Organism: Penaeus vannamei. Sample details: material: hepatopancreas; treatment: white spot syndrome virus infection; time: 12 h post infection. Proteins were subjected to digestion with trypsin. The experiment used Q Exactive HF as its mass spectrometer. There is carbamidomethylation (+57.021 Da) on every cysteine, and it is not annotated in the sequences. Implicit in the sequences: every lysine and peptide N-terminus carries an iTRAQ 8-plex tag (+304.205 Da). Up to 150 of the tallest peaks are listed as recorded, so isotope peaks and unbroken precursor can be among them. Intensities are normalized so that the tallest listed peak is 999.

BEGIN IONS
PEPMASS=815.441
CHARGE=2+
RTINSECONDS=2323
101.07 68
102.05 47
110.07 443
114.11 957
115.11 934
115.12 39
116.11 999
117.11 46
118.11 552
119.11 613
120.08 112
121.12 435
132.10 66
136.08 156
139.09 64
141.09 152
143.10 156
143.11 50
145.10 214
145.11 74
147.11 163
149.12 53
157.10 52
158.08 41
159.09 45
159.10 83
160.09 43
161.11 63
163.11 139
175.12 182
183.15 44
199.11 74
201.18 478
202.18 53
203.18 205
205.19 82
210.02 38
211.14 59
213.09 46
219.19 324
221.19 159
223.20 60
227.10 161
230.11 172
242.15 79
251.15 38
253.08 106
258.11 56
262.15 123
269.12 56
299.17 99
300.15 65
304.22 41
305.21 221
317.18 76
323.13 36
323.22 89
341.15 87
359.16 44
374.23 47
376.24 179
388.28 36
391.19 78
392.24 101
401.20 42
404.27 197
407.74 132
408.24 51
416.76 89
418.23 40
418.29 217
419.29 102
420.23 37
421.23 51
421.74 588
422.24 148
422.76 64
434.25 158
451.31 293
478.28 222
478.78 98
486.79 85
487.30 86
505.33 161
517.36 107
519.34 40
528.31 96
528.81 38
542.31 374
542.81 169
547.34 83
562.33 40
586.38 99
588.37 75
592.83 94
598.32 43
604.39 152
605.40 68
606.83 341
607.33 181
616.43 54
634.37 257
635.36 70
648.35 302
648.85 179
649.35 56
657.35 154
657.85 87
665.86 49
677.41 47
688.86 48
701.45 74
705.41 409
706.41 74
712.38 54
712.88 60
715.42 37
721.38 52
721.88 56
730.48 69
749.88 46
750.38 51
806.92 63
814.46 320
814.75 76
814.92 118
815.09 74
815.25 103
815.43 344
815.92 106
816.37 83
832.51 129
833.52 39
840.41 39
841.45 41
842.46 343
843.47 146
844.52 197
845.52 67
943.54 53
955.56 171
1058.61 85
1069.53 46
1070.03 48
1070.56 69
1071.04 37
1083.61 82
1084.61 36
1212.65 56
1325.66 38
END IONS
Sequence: SLEAHLQETQGL (99%)
Chemical formula: C63[13C]7H116N19[15N]O24
Calculated monoisotopic mass: 1628.8677 Da
Explained intensity: 52%
Cleavages seen: 11 of 11
Organism: Penaeus vannamei
Precursor neutral mass: 1628.867 Da
Specificity: one end was not made by the enzyme
Peak assignments: 101.07 -> Imm-Q | 102.05 -> Imm-E | 110.07 -> Imm-H | 114.11 -> reporter ion | 115.11 -> reporter ion | 115.12 -> reporter ion | 116.11 -> reporter ion | 117.11 -> reporter ion | 118.11 -> reporter ion | 119.11 -> reporter ion | 121.12 -> reporter ion | 132.10 -> y1 | 299.17 -> y3-H2O | 300.15 -> y3-NH3 | 317.18 -> y3 | 341.15 -> internal QET-H2O | 359.16 -> internal QET | 392.24 -> b1 | 401.20 -> y4-NH3 | 418.23 -> y4 | 478.28 -> b6^2 | 478.78 -> b6^2 M+1 | 505.33 -> b2 | 542.31 -> b7^2 | 542.81 -> b7^2 M+1 | 598.32 -> b8-NH3^2 | 606.83 -> b8^2 | 607.33 -> b8^2 M+1 | 634.37 -> b3 | 648.35 -> b9-H2O^2 | 648.85 -> b9-H2O^2 M+1 | 649.35 -> b9-H2O^2 M+2 | 657.35 -> b9^2 | 657.85 -> b9^2 M+1 | 677.41 -> a4 | 705.41 -> b4 | 706.41 -> b4 M+1 | 712.38 -> b10-H2O^2 | 712.88 -> b10-NH3^2 | 721.38 -> b10^2 | 721.88 -> b10^2 M+1 | 749.88 -> b11^2 | 750.38 -> b11^2 M+1 | 806.92 -> precursor-NH3^2 | 814.46 -> a5 | 815.43 -> precursor^2 | 842.46 -> b5 | 843.47 -> b5 M+1 | 955.56 -> b6 | 1083.61 -> b7 | 1084.61 -> b7 M+1 | 1212.65 -> b8